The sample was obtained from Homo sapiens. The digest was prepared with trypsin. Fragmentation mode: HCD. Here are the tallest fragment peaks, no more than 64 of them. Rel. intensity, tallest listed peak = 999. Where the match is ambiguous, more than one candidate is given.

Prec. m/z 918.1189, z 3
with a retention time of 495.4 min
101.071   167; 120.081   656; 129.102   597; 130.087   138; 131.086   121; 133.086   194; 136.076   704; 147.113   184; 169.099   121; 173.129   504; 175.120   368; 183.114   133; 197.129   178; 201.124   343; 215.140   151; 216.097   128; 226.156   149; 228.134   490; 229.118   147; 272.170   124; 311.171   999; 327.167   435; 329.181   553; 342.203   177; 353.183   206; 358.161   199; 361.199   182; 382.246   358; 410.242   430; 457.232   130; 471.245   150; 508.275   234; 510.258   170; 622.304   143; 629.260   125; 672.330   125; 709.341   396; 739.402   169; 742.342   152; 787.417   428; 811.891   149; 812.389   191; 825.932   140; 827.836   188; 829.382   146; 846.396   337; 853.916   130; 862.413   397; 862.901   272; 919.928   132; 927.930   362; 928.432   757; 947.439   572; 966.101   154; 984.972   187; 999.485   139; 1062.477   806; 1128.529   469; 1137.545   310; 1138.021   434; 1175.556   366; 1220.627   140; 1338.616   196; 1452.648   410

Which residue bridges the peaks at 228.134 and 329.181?
Spacing 101.047 -> threonine (T), residue mass 101.048.

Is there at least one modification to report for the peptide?
No modification to report.

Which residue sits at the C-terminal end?
That is arginine (R).

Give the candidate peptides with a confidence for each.
GGLTVEDLIMTGINYLDTHSNFWR (confidence 0.99)

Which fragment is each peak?
311.171	b4-H2O
1062.477	y8
928.432	y15 2+ isotope
136.076	Y immonium
120.081	F immonium
947.439	y7
329.181	b4
173.129	internal-TV-CO
228.134	b3
410.242	b5-H2O
1452.648	y11
862.413	y14 2+
709.341	y5
175.120	y1
1175.556	y9
927.930	y15 2+
201.124	internal-TV
846.396	y6
508.275	y3
358.161	internal-EDL
1338.616	y10
812.389	y13 2+ isotope
361.199	y2
197.129	internal-LT-H2O
342.203	internal-DLI
215.140	internal-LT
471.245	internal-EDLI
811.891	y13 2+
229.118	internal-VE
829.382	y6-NH3
622.304	y4
183.114	internal-TV-H2O
457.232	internal-VEDL
853.916	y14-NH3 2+
672.330	b7

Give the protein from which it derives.
Outer dynein arm-docking complex subunit 4 (ODAD4, Q96NG3), residues 217 to 240.